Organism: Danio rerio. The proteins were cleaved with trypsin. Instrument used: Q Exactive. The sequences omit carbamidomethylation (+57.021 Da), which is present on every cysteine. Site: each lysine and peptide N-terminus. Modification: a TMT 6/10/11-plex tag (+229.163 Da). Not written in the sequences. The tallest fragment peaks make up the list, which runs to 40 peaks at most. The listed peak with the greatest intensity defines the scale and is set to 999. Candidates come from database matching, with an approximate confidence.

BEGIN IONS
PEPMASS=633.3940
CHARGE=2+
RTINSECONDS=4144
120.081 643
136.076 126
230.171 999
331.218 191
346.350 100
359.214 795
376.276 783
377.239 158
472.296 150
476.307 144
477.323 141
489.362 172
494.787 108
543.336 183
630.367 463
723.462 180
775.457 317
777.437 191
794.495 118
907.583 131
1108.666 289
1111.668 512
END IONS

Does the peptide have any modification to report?
None to report.

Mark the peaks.
y1 376.276; y2 489.362; y4 723.462; y5 794.495; y6 907.583; b1 359.214; b2 472.296; b3 543.336; b4 630.367; b5 777.437; a1 331.218; F immonium 120.081; intact tag 230.171

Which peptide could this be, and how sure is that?
ELASFLK [99%]

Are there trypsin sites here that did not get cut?
No, none.

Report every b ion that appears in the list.
b1, b2, b3, b4 and b5.

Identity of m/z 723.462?
mz=723.462; ion=y4; description=the last 4 residues (SFLK), charge 1+

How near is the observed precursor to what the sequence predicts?
Theory gives m/z 633.3971; the error is then -4.9 ppm.